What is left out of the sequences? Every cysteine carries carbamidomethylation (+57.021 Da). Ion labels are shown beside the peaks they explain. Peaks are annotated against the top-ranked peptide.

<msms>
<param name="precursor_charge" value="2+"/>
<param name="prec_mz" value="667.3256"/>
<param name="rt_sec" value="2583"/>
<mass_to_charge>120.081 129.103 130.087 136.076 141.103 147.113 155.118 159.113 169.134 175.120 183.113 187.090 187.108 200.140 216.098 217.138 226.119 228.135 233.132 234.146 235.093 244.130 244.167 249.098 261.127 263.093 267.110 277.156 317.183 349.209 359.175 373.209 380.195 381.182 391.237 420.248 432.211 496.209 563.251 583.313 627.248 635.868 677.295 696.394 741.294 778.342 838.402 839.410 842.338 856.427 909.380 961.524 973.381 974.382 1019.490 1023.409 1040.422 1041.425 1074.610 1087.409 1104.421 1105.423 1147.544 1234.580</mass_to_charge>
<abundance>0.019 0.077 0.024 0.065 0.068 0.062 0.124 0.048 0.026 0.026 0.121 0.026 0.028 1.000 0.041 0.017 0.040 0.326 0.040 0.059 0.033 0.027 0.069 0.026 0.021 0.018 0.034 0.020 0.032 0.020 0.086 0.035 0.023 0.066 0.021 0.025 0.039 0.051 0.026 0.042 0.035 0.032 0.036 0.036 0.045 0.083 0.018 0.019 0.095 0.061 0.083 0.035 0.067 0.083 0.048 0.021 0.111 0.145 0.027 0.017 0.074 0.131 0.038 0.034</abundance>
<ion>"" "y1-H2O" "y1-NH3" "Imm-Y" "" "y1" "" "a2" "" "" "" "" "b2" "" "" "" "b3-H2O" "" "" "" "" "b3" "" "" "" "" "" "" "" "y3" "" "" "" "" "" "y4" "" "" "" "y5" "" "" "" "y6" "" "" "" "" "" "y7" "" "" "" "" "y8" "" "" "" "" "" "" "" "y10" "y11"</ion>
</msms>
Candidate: VSGAYCIYATTK
Posterior probability: 0.90
Modifications: only the fixed ones
Molecular formula: C59H92N14O19S
Calculated mass: 1332.6384 Da
Share of listed intensity explained: 16%
Backbone bonds with an ion: 10 of 11
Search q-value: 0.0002
Protein: Oligoendopeptidase F (Ferpe_1520, H9UDJ5)
Taxon: Fervidobacterium pennivorans
Precursor neutral mass: 1332.637 Da
Residues the ladder does not order: none
Probably co-isolated: NIMMTNMDM[Oxidation]SK [z=2] - 228.14 b2, 234.15 y2, 359.18 b3, 381.18 y3, 496.21 y4, 627.25 y5, 741.29 y6, 842.34 y7, 973.38 y8, 1104.42 y9

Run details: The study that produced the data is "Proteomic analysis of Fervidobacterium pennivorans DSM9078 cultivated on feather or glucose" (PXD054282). This sample is of Fervidobacterium pennivorans DSM 9078 origin. The sample: strain: DSM 9078; genome: CP003260. Digestion protease: trypsin. For these measurements the instrument was Orbitrap Exploris 480.